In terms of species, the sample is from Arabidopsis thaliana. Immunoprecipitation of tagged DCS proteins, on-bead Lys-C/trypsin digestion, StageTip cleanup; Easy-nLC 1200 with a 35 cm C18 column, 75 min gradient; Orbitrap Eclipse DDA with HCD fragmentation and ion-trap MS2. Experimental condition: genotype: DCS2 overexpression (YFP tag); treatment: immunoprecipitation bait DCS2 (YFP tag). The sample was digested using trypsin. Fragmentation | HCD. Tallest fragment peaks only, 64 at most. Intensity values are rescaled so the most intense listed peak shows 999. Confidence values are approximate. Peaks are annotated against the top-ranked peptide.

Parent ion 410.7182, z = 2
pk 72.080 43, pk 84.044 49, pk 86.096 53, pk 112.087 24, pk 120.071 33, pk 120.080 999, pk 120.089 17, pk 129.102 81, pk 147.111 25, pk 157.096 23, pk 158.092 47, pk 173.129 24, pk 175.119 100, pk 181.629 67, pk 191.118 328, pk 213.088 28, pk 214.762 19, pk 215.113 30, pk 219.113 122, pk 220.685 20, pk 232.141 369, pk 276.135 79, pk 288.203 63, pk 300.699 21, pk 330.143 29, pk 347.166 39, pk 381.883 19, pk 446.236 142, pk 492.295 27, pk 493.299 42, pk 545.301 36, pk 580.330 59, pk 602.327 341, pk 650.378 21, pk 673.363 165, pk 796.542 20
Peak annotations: immonium F (120.080) | y2+ (232.141) | y6+ (602.327) | a2+ (191.118) | y7+ (673.363) | y4+ (446.236) | b2+ (219.113) | y1+ (175.119) | GV-CO internal (129.102) | b3+ (276.135) | y1-NH3+ (158.092) | immonium V (72.080) | y3+ (347.166) | y5+ (545.301) | y2-NH3+ (215.113) | y3-NH3+ (330.143) | immonium R-NH3 (112.087) | GV internal (157.096)
Matches:
- FAGVVDGR [99%]
PTMs: none
Theoretical neutral mass: 819.4239 Da
Precursor error: -2.5 ppm
Intensity explained: 83%
Bonds covered: 7 of 7